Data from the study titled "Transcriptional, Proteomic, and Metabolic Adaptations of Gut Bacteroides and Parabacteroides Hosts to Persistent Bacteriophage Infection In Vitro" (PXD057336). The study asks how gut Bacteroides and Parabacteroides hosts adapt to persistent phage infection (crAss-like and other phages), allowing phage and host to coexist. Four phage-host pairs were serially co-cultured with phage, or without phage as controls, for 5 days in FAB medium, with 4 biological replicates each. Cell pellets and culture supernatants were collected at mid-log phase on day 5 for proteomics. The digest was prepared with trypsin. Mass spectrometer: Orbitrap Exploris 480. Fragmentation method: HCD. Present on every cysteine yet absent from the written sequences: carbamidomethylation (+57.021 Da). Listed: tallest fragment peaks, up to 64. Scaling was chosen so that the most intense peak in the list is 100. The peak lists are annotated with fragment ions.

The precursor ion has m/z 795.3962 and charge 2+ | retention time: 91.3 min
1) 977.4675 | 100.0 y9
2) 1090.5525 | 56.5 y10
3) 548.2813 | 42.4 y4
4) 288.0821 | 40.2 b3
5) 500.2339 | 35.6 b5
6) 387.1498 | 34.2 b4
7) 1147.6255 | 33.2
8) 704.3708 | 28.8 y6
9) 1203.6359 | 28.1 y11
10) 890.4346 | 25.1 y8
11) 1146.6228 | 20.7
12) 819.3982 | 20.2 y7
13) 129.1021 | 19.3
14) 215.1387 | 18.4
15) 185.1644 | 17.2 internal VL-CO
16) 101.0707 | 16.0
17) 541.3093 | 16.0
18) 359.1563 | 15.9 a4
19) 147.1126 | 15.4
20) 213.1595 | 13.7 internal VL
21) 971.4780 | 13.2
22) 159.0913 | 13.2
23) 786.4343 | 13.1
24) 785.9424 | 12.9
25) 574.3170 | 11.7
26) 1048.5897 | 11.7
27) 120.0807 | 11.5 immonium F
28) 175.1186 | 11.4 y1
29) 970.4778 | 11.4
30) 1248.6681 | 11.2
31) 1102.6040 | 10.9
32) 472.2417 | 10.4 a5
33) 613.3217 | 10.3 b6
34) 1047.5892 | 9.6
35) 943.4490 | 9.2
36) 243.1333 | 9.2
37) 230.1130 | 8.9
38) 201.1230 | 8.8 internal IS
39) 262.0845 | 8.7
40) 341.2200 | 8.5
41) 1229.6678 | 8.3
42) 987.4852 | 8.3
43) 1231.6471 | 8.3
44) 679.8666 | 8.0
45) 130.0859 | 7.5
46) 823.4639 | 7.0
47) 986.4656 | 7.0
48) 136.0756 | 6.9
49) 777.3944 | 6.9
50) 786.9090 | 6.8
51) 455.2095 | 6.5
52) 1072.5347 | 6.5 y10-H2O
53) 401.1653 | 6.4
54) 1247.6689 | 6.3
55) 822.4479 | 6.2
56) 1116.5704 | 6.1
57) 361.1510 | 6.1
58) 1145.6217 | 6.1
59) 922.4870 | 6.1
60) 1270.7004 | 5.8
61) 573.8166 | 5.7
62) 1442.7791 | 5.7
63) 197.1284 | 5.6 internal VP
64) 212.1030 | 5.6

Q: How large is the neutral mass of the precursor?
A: M = (m/z − 1.00728) × 2 = 1588.778 Da.

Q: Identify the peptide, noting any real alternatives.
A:
1. DGDVLISADGVPFER - 0.99

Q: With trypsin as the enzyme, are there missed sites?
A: None present.

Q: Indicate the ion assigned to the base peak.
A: Peak m/z 977.4675 -> y9: the last 9 residues (SADGVPFER), charge 1+.